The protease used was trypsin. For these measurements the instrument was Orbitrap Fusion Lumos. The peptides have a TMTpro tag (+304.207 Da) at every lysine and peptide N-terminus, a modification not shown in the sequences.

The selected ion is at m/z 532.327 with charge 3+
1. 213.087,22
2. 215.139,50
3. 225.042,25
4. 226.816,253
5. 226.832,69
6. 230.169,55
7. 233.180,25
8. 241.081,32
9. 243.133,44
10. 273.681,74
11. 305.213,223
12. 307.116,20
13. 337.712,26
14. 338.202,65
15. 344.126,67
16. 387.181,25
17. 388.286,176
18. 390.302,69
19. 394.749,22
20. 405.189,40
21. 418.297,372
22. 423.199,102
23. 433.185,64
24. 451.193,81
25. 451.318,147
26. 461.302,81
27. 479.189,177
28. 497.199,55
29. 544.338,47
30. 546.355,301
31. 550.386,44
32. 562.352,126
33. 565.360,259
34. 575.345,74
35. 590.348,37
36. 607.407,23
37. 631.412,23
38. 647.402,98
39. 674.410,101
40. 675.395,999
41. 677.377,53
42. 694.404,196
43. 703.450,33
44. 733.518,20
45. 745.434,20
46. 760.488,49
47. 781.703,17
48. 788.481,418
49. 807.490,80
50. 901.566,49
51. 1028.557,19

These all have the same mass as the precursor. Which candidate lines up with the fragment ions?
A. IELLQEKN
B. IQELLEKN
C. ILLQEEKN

Answer: B, IQELLEKN. Totals of matched b and y ions: 4 for A, 8 for B and 4 for C.

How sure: very likely
Alternative assignments: GVVDLLENK | long shot
Fragment annotation under the best match:
565.36  y2
694.40  y3
807.49  y4
418.30  b1
546.36  b2
675.40  b3
788.48  b4
901.57  b5
677.38  y3-NH3
390.30  a1
647.40  a3
760.49  a4
215.14  internal EL-CO
243.13  internal EL
544.34  internal EK-H2O
562.35  internal EK
305.21  intact tag